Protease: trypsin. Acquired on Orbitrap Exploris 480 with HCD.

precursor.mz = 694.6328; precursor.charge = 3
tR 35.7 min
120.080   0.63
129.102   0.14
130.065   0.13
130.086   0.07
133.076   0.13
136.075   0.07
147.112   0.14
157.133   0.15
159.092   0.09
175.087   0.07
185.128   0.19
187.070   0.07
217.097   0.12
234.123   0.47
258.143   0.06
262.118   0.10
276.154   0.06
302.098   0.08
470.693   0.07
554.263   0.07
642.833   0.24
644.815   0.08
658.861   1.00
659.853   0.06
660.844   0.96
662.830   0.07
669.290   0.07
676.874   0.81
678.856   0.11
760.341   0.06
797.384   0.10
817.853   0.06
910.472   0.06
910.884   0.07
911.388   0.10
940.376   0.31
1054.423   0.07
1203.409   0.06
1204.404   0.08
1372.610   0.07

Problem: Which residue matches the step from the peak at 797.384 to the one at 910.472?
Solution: Observed 113.088, residue mass 113.084, matched to leucine or isoleucine (L/I).

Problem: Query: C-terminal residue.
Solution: K (lysine).

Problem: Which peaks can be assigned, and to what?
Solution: 120.080 is imm F, 129.102 is y1-H2O, 130.086 is y1-NH3, 147.112 is y1, 234.123 is a2, 258.143 is y2-H2O, 262.118 is b2, 276.154 is y2, 302.098 is int GED, 554.263 is y4, 669.290 is y5, 760.341 is y12(2+), 797.384 is y6, 817.853 is y13(2+), 910.472 is y7, 910.884 is y15(2+), 911.388 is y15(2+)+i, 1372.610 is y11

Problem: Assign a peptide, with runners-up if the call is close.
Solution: NFGEDFSDEMLKDMFEK
Chance of being right: 0.99

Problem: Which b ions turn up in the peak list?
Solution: b2.

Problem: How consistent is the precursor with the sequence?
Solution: A theoretical m/z of 694.6325 puts the error at +0.4 ppm.

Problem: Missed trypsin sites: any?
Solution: 1, located after K12.

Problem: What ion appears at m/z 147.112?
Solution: The m/z 147.112 peak is y1, meaning the last residue (K), charge 1+.